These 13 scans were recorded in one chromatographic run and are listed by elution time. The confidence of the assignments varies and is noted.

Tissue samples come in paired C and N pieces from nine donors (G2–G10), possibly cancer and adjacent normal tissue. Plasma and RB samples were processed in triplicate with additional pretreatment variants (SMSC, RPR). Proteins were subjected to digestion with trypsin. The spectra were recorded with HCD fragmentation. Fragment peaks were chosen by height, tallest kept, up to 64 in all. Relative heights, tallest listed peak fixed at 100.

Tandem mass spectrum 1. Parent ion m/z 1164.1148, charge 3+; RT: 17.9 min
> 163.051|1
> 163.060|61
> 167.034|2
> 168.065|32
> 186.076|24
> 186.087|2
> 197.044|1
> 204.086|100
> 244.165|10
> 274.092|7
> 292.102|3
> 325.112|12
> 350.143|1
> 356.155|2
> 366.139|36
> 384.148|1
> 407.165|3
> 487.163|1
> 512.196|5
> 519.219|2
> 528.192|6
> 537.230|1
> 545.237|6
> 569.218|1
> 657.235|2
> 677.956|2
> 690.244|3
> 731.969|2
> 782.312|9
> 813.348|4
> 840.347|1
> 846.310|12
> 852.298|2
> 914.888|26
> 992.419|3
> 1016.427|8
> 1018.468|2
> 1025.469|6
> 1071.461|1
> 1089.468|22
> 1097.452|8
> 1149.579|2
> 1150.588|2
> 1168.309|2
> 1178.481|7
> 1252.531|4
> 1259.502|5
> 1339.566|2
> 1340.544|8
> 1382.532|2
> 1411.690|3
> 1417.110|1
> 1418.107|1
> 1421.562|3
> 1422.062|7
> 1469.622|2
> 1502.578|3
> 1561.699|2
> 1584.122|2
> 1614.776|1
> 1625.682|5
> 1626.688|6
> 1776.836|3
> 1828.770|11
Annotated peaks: 168.07 HexNAc-2H2O oxonium; 186.08 HexNAc-H2O oxonium; 186.09 b2+; 204.09 HexNAc oxonium; 244.17 y2+; 356.16 b4-H2O+; 366.14 HexHexNAc oxonium; 519.22 b5-H2O+; 528.19 Hex2HexNAc oxonium; 537.23 b5+; 545.24 y9++; 677.96 Y2+++; 731.97 Y3+++; 813.35 Y0++; 914.89 Y1++; 992.42 y8+; 1016.43 Y2++; 1025.47 y9-CH4SO+; 1071.46 y9-H2O+; 1089.47 y9+; 1097.45 Y3++; 1178.48 Y4++; 1252.53 y10+; 1259.50 Y5++; 1339.57 y11+; 1382.53 b12+; 1625.68 Y0+; 1626.69 Y0+ iso1; 1828.77 Y1+
ID: NATSYPPM[Oxidation]C[Carbamidomethyl]TQDPK with an N-glycan of about 1865 Da, composition not settled (confidence 0.90)

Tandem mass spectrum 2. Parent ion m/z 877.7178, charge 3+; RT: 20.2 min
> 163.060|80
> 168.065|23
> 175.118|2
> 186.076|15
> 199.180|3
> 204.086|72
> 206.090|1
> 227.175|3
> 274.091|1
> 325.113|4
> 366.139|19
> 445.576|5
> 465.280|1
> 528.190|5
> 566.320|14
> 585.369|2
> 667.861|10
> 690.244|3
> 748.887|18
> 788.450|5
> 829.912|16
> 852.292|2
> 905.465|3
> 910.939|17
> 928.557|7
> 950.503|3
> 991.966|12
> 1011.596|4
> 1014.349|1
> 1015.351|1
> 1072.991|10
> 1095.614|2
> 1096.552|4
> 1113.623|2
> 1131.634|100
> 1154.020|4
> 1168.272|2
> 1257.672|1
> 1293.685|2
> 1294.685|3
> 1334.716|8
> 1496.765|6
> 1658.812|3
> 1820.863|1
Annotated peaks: 168.07 HexNAc-2H2O oxonium; 175.12 y1+; 186.08 HexNAc-H2O oxonium; 199.18 a2+; 204.09 HexNAc oxonium; 227.18 b2+; 366.14 HexHexNAc oxonium; 445.58 Y2+++; 528.19 Hex2HexNAc oxonium; 566.32 Y1++; 667.86 Y2++; 748.89 Y3++; 829.91 Y4++; 910.94 Y5++; 928.56 Y0+; 1131.63 Y1+; 1334.72 Y2+; 1496.77 Y3+; 1658.81 Y4+; 1820.86 Y5+
ID: IILN[Glycan:HexNAc2Hex8]QTAR (confidence 0.90)
Elemental formula: C104H179N15O62

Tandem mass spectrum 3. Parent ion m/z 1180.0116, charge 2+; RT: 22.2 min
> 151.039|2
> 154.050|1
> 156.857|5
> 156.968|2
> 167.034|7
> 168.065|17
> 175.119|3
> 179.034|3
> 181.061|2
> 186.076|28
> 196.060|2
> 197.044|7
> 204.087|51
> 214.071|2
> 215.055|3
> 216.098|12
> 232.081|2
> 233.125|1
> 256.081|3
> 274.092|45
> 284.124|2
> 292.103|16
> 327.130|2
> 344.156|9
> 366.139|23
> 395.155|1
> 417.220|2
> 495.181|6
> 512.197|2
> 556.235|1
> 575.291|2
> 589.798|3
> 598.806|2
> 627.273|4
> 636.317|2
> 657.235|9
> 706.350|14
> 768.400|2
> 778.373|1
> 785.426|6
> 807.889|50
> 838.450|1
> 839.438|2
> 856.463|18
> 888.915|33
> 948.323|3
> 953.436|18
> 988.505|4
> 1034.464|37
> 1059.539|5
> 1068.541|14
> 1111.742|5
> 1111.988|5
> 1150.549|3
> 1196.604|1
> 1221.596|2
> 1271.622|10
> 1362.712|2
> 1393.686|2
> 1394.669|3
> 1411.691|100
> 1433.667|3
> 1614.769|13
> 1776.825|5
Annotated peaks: 168.07 HexNAc-2H2O oxonium; 175.12 y1+; 186.08 HexNAc-H2O oxonium; 204.09 HexNAc oxonium; 216.10 b2+; 274.09 NeuAc-H2O oxonium; 284.12 int. PDA; 292.10 NeuAc oxonium; 327.13 b3-NH3+; 344.16 b3+; 366.14 HexHexNAc oxonium; 417.22 y4+; 556.24 b5+; 575.29 y6+; 589.80 y12-H2O++; 598.81 y12++; 627.27 b6+; 657.24 HexHexNAcNeuAc oxonium; 706.35 Y0++; 768.40 y8-NH3+; 785.43 y8+; 807.89 Y1++; 838.45 y9-H2O+; 839.44 y9-NH3+; 856.46 y9+; 1068.54 y11+; 1196.60 y12+; 1411.69 Y0+; 1614.77 Y1+
ID: SQQPDAPLGTGANR + O-linked sugar of composition HexNAc1Hex1NeuAc2 (+947.323 Da) (site open) (confidence 0.90)

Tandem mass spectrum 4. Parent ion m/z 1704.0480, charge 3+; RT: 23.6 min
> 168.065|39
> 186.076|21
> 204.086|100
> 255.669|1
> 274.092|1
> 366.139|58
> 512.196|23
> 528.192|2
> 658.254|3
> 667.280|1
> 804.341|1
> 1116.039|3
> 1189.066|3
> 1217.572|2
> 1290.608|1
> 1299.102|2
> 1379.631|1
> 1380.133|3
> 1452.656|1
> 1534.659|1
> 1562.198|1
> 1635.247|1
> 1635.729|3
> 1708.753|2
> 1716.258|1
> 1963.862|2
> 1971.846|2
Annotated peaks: -
ID: not identified

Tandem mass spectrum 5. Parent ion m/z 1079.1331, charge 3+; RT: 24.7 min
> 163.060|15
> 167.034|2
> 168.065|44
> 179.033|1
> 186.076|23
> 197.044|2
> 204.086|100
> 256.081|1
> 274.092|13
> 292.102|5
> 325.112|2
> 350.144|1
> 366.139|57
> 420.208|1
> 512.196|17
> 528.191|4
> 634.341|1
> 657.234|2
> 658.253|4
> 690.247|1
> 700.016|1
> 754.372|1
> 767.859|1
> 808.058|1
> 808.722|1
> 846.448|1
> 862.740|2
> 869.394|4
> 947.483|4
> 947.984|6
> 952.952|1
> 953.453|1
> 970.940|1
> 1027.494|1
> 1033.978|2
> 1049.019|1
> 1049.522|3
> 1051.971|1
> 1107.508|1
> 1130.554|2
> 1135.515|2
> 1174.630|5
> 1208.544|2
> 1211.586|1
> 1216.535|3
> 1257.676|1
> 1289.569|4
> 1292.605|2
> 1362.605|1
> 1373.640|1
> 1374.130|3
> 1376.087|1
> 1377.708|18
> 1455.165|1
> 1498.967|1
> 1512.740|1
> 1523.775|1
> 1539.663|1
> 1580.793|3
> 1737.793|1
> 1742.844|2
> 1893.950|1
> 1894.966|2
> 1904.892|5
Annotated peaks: 168.07 HexNAc-2H2O oxonium; 186.08 HexNAc-H2O oxonium; 204.09 HexNAc oxonium; 274.09 NeuAc-H2O oxonium; 292.10 NeuAc oxonium; 366.14 HexHexNAc oxonium; 420.21 y4+; 512.20 HexHexNAcFuc oxonium; 528.19 Hex2HexNAc oxonium; 634.34 y6+; 657.23 HexHexNAcNeuAc oxonium; 952.95 Y4++; 953.45 Y4++ iso1; 1033.98 Y5++; 1174.63 Y0+; 1377.71 Y1+; 1523.78 Y1+Fuc+; 1580.79 Y2+; 1742.84 Y3+; 1904.89 Y4+
ID: IVDVN[Glycan:HexNAc4Hex5Fuc1NeuAc1]LTSEGK via the M+1 peak (confidence 0.90)
Elemental formula: C129H216N18O76

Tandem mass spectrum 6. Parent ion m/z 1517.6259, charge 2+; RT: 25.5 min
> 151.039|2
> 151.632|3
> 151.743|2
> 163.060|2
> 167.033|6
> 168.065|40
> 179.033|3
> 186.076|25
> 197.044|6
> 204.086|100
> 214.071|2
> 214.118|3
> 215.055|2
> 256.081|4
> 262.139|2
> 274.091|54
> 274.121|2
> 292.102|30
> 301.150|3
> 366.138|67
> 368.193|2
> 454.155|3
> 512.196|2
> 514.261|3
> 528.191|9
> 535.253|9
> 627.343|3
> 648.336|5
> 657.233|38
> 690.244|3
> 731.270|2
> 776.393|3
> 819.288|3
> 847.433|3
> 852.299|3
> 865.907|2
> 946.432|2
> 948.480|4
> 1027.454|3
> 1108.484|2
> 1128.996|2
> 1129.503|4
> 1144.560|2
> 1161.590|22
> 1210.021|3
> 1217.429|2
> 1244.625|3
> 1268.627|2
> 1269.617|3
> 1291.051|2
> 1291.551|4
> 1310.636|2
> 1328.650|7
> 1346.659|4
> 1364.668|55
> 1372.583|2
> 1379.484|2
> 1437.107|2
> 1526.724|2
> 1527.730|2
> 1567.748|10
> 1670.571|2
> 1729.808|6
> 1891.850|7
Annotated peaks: 168.07 HexNAc-2H2O oxonium; 186.08 HexNAc-H2O oxonium; 204.09 HexNAc oxonium; 214.12 b2+; 262.14 y2+; 274.09 NeuAc-H2O oxonium; 274.12 int. IC[Carbamidomethyl]; 292.10 NeuAc oxonium; 301.15 int. TAQ; 366.14 HexHexNAc oxonium; 368.19 b4-H2O+; 514.26 b5+; 528.19 Hex2HexNAc oxonium; 535.25 y4+; 627.34 b6+; 648.34 y5+; 657.23 HexHexNAcNeuAc oxonium; 776.39 y6+; 847.43 y7+; 946.43 Y4++; 948.48 y8+; 1027.45 Y5++; 1161.59 Y0+; 1364.67 Y1+; 1567.75 Y2+; 1729.81 Y3+; 1891.85 Y4+
ID: NVTAQIC[Carbamidomethyl]IDK carrying about 1873 Da of N-glycan of unsettled composition (confidence 0.90)

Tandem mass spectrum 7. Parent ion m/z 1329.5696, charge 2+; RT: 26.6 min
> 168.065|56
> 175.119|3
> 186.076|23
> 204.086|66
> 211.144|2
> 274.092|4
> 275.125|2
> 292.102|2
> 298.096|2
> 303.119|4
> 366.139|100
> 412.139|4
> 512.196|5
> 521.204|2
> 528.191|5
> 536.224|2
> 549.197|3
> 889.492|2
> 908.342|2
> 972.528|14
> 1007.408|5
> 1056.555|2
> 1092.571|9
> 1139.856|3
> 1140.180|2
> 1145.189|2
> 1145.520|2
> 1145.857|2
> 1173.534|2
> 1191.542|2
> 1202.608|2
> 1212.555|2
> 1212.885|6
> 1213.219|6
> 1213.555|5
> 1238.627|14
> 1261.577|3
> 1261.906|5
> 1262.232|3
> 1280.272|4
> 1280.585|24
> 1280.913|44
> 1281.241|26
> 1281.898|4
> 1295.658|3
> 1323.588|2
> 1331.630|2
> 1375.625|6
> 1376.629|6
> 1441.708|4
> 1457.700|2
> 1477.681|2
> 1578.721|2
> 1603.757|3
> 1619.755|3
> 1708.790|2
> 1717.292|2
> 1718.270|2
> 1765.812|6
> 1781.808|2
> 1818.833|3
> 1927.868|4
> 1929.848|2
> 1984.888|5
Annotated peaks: -
ID: not identified

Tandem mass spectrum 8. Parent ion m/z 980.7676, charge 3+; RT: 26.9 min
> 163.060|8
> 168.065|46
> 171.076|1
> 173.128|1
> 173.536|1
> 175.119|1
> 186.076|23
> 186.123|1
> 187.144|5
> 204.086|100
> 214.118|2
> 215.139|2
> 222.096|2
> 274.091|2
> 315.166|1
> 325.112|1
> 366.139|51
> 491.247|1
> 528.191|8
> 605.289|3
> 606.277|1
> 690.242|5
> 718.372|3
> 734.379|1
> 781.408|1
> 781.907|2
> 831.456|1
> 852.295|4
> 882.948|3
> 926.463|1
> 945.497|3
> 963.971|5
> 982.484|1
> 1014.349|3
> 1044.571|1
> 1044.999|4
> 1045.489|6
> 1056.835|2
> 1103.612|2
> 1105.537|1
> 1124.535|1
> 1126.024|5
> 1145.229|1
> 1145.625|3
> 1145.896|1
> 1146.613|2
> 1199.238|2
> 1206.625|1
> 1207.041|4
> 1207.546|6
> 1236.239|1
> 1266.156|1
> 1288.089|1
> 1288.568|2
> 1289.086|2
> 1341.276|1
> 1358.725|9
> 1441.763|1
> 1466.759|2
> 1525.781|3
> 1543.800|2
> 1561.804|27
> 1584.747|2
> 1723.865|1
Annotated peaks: 168.07 HexNAc-2H2O oxonium; 186.08 HexNAc-H2O oxonium; 186.12 a2+; 204.09 HexNAc oxonium; 214.12 b2+; 315.17 b3+; 366.14 HexHexNAc oxonium; 491.25 y4+; 528.19 Hex2HexNAc oxonium; 605.29 y5+; 718.37 y6+; 781.41 Y1++; 781.91 Y1++ iso1; 831.46 y7+; 882.95 Y2++; 945.50 y8+; 963.97 Y3++; 1044.57 y9+; 1045.00 Y4++; 1126.02 Y5++; 1145.63 y10+; 1358.73 Y0+; 1561.80 Y1+
ID: N[Glycan:HexNAc3Hex6]VTVNILNDQTK (confidence 0.90)
Elemental formula: C117H198N20O66

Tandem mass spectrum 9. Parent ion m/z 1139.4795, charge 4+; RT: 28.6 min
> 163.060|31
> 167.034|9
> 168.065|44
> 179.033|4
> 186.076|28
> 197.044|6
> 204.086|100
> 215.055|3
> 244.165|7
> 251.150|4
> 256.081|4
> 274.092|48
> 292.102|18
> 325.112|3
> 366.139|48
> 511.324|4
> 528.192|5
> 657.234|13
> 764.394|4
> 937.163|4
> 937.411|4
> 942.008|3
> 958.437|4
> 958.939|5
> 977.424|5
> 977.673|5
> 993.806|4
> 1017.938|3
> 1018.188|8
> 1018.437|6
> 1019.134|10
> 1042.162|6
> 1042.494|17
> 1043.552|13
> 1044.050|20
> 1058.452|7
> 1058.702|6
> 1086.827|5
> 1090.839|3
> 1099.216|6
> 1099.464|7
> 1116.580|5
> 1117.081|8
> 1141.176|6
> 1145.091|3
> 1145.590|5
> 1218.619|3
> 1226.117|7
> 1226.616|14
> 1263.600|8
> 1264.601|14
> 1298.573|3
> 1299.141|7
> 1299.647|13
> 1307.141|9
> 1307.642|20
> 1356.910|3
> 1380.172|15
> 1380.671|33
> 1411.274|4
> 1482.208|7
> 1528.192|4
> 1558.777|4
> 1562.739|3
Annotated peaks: -
ID: none found

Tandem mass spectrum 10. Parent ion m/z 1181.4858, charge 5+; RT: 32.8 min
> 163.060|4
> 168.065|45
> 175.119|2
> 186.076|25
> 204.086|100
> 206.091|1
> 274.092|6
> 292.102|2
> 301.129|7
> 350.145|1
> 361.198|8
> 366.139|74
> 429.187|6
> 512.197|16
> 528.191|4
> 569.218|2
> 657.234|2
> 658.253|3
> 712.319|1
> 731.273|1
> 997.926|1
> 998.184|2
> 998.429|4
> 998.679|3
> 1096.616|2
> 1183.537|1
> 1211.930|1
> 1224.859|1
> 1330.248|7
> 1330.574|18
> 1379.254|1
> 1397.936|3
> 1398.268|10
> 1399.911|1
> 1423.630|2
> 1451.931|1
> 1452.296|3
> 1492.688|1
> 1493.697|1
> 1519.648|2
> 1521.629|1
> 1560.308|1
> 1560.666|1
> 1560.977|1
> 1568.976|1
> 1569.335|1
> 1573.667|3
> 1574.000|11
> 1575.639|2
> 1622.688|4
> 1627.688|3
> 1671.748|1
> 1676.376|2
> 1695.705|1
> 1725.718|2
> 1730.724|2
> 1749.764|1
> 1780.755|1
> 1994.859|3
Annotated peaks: -
ID: unidentified

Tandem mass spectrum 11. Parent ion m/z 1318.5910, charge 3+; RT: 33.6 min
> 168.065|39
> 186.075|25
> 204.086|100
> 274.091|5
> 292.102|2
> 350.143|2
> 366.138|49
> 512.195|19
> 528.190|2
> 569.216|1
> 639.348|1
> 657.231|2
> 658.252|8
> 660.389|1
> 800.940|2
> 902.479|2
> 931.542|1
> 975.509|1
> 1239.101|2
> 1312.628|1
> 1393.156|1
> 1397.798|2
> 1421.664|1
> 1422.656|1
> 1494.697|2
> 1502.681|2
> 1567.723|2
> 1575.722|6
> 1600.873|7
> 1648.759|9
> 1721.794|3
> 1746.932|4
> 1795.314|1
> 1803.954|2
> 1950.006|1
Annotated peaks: 168.07 HexNAc-2H2O oxonium; 186.08 HexNAc-H2O oxonium; 204.09 HexNAc oxonium; 366.14 HexHexNAc oxonium; 528.19 Hex2HexNAc oxonium; 639.35 b7+; 660.39 y6+; 800.94 Y1++; 902.48 Y2++; 931.54 y9+; 1397.80 Y0+; 1600.87 Y1+; 1803.95 Y2+
ID: VPGNVTAVLGETLK carrying about 2556 Da of N-glycan of unsettled composition (confidence 0.90)

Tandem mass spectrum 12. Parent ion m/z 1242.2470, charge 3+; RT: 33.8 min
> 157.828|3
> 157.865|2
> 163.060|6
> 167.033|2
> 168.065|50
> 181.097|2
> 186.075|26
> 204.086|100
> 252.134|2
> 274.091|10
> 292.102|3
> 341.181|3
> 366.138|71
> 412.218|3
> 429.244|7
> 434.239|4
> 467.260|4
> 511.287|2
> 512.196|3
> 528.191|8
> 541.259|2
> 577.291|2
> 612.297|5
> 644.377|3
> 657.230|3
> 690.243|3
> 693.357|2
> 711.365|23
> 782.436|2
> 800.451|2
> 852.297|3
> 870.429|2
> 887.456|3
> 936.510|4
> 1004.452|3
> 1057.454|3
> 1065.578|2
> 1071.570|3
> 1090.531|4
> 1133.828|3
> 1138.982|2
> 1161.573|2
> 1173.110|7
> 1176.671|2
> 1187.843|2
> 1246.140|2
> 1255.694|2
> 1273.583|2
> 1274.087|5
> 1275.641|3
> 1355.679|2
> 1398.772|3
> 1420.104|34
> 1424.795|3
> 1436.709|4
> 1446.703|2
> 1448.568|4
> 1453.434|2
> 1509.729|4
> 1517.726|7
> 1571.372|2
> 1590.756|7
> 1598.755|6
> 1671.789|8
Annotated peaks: -
ID: unidentified

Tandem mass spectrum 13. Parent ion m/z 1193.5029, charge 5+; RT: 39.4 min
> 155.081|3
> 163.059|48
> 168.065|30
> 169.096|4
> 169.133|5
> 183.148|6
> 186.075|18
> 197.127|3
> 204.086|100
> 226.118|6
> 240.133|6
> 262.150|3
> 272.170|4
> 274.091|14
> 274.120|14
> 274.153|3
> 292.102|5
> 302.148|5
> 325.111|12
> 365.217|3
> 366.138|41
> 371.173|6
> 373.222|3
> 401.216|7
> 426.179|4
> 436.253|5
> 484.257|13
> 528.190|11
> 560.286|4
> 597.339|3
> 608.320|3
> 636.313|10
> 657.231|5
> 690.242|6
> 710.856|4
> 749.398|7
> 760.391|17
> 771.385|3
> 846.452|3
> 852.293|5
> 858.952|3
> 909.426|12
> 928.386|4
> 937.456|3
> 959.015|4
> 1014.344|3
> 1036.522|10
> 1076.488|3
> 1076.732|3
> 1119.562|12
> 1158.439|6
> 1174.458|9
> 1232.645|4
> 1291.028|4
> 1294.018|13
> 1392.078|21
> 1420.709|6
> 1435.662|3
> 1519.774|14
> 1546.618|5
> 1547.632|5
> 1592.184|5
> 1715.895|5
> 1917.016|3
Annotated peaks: -
ID: unassigned